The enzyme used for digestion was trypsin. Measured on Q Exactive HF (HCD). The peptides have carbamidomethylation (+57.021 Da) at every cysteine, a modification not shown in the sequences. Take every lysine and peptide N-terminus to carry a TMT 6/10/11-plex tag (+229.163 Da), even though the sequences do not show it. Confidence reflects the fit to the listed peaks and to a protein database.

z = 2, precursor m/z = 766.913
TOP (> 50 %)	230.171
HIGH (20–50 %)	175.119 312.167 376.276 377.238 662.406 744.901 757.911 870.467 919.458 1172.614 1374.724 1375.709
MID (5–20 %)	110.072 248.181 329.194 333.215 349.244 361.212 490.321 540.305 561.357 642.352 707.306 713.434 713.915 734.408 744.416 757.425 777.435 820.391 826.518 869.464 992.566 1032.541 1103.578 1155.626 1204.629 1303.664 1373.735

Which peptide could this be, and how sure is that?
MGCEIVIATPGR
Probability correct: 0.99

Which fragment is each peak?
- 175.119: y1
- 329.194: y3
- 713.434: y7
- 826.518: y8
- 1172.614: y11
- 361.212: b1
- 707.306: b4
- 820.391: b5
- 919.458: b6
- 1032.541: b7
- 1103.578: b8
- 1204.629: b9
- 312.167: y3-NH3
- 333.215: a1
- 757.911: p-H2O²⁺
- 230.171: cleaved tag
Further peaks fit a co-eluting peptide: FYTIDTGQK (2+), giving y1 376.276, b2 540.305, y3 561.357, y4 662.406, y5 777.435, b5 869.464